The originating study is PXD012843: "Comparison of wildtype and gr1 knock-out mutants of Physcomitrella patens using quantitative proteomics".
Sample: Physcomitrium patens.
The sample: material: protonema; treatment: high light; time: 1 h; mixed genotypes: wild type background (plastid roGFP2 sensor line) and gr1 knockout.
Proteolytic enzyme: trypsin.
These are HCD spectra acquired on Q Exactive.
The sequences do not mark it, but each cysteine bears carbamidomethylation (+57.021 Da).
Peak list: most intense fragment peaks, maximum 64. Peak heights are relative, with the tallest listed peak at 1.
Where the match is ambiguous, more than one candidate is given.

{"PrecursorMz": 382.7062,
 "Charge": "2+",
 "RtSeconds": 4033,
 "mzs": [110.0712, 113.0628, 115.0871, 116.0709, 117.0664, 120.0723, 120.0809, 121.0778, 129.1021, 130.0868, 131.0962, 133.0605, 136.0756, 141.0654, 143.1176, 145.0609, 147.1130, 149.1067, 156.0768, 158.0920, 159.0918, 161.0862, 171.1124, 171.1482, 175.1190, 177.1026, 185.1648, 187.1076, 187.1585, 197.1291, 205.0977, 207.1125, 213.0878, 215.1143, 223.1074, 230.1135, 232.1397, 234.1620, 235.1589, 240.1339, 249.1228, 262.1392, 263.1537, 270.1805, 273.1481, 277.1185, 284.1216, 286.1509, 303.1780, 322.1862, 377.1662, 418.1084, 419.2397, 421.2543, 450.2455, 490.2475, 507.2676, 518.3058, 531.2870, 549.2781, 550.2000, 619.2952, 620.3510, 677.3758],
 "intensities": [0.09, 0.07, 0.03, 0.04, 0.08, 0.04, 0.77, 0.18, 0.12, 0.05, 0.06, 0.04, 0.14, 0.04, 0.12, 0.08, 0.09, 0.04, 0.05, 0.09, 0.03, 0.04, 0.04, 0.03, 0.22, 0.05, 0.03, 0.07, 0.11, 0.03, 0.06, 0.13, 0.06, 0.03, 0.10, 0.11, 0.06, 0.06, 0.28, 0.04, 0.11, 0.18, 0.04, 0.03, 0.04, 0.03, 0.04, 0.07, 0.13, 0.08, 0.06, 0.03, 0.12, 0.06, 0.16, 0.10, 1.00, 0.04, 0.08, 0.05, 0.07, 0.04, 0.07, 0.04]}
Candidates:
- SGIGFAGR: very strong
Modifications: none
Explained intensity: 48%
Backbone bonds with an ion: 7 of 7
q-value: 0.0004
Neutral mass: 763.398 Da
Labelled peaks: 175.1190 is y1, 232.1397 is y2, 303.1780 is y3, 450.2455 is y4, 507.2676 is y5, 620.3510 is y6, 677.3758 is y7, 145.0609 is b2, 158.0920 is y1-NH3, 215.1143 is y2-NH3, 286.1509 is y3-NH3, 240.1339 is b3-H2O, 117.0664 is a2, 143.1176 is int(GI-CO), 171.1124 is int(GI), 177.1026 is int(GF-CO), 205.0977 is int(GF), 120.0809 is imm F